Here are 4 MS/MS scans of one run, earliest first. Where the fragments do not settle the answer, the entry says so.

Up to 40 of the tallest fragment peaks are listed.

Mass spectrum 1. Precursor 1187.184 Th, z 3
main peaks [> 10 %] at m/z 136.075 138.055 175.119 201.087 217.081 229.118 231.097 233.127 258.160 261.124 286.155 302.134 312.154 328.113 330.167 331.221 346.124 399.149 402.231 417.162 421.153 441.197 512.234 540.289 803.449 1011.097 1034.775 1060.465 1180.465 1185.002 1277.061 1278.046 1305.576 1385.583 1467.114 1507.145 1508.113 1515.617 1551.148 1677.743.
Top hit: LDTEAPYC(cam)GPSSYN(deam)QGQESGAGC(cam)GPGDVFPERR
How sure: 40%
Close rivals: LDTEAPYC(cam)GPSSYNQGQ(deam)ESGAGC(cam)GPGDVFPERR - 25%; LDTEAPYC(cam)GPSSYNQ(deam)GQESGAGC(cam)GPGDVFPERR - 20%
Same sequence; the site is what is uncertain.
Species: Homo sapiens
Peak annotations (first sequence):
  136.08 Imm-Y
  175.12 y1+
  201.09 int(EA)
  217.08 int(DT)
  229.12 b2+
  231.10 int(TE)
  233.13 int(PY-CO)
  261.12 int(PY)
  302.13 int(TEA)
  312.15 b3-H2O+
  328.11 int(DTE-H2O)
  330.17 b3+
  331.22 y2+
  346.12 int(DTE)
  402.23 y6++
  417.16 int(DTEA)
  421.15 int(PYC(cam))
  441.20 b4-H2O+
  512.23 b5-H2O+
  540.29 y4-NH3+
  803.45 y6+
  1185.00 y22++
  1277.06 y24++
  1305.58 y25++
  1385.58 y26++
  1467.11 y27++
  1507.15 y28-NH3++
  1515.62 y28++
  1551.15 y29++

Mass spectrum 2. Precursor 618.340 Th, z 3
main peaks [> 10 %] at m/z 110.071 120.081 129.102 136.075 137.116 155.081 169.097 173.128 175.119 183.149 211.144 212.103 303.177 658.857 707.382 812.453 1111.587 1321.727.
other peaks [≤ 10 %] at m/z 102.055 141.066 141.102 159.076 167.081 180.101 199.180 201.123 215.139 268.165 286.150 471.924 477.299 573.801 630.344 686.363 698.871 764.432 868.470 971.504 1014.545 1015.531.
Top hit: ASAPLPGLSAPGRLFDQR
How sure: 90%
PTMs: none; Chemical formula: C82H133N25O24; Species: Homo sapiens
Peak annotations:
  120.08 Imm-F
  141.07 b2-H2O+
  141.10 int(AP-CO)
  155.08 int(PG)
  159.08 b2+
  169.10 int(AP)
  173.13 int(LS-CO)
  175.12 y1+
  183.15 int(PL-CO)
  201.12 int(LS)
  211.14 int(PL)
  212.10 b3-H2O+
  268.17 int(LPG)
  286.15 y2-NH3+
  303.18 y2+
  573.80 y10++
  630.34 y11++
  658.86 y12++
  686.36 int(PGRLFD)
  698.87 y13-NH3++
  707.38 y13++
  812.45 y15++
  971.50 y8-NH3+

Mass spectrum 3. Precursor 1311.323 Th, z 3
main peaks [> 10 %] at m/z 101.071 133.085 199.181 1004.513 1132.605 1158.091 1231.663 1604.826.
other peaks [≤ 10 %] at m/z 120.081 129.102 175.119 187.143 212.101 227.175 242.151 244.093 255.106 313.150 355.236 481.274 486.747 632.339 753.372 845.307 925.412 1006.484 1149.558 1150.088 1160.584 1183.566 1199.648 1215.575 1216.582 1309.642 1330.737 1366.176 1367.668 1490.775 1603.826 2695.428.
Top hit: ILQGNEN(deam)GNFIISTDPNTNEGVLC(cam)VVKPLNYEVNR
How sure: 60%
Close rivals: ILQGNENGN(deam)FIISTDPNTNEGVLC(cam)VVKPLNYEVNR - 10%; ILQGN(deam)ENGNFIISTDPNTNEGVLC(cam)VVKPLNYEVNR - 10%
Same sequence; the site is what is uncertain.
Species: Homo sapiens
Peak annotations (first sequence):
  101.07 Imm-Q
  120.08 Imm-F
  175.12 y1+
  199.18 a2+
  212.10 int(PN)
  227.18 b2+
  242.15 int(LQ)
  244.09 int(NE)
  313.15 int(PNT)
  355.24 b3+
  1004.51 y8+
  1132.61 y9+
  1158.09 y20++
  1183.57 b11-H2O+
  1309.64 y23++
  1330.74 y11+
  1366.18 y24++
  1490.78 y12+

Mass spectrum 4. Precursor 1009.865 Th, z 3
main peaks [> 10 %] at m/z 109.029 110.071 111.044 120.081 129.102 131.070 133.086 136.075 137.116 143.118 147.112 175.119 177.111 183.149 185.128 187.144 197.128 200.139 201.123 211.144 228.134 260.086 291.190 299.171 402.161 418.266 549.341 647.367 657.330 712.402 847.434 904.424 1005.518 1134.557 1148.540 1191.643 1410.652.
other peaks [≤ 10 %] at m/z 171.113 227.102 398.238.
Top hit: (carb)-N(deam)LAVSQVVHKAVLDVFEEGTEASAATAVK
How sure: 45%
Close rivals: (carb)-NLAVSQ(deam)VVHKAVLDVFEEGTEASAATAVK - 40%
Same sequence; the site is what is uncertain.
Species: Homo sapiens
Peak annotations (first sequence):
  110.07 Imm-H
  120.08 Imm-F
  129.10 y1-H2O+
  147.11 y1+
  201.12 y4-NH3++
  418.27 y4+
  647.37 y7+
  657.33 b6+
  1005.52 y11+
  1134.56 y12+
  1191.64 b11+
  1410.65 y14+

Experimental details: Species: Homo sapiens. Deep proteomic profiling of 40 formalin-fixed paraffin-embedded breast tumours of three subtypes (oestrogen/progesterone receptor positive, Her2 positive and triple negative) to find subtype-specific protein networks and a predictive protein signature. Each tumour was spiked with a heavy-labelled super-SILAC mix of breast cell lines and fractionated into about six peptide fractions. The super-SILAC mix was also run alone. The sample: material: breast tumour tissue (FFPE) spiked with super-SILAC mix. The digestion used trypsin. For these spectra the fragmentation method was HCD.